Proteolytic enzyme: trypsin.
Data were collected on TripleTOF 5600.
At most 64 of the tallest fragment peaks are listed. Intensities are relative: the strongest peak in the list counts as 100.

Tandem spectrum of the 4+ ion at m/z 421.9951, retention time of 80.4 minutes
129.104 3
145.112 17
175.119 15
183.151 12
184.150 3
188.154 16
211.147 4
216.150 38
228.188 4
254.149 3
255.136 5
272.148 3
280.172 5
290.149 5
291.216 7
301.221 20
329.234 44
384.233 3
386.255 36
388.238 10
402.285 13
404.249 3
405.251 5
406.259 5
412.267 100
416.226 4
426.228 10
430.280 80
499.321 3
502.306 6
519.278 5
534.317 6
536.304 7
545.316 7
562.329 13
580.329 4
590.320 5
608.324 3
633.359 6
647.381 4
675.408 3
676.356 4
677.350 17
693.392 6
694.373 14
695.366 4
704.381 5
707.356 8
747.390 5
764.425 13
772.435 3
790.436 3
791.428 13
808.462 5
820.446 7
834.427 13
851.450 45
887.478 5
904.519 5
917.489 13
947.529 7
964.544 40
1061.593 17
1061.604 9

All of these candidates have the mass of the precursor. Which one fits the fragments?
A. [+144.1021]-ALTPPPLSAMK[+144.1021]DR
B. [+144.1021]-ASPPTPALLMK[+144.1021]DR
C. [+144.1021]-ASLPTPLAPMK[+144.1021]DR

A, [+144.1021]-ALTPPPLSAMK[+144.1021]DR.

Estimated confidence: 99%
Annotation:
145.112  tag ion
175.119  y(1)
183.151  int. PL-CO
188.154  a(1)
211.147  int. PL
216.150  b(1)
290.149  y(2)
329.234  b(2)
402.285  a(3)
404.249  int. MK[+144.1021]
405.251  int. PPPL
412.267  b(3)-H2O
426.228  y(6)^2
430.280  b(3)
519.278  int. MK[+144.1021]D
545.316  y(3)-NH3
562.329  precursor^3
676.356  y(4)-NH3
693.392  y(4)
747.390  y(5)-NH3
764.425  y(5)
834.427  y(6)-NH3
851.450  y(6)
947.529  y(7)-NH3
964.544  y(7)
1061.593  y(8)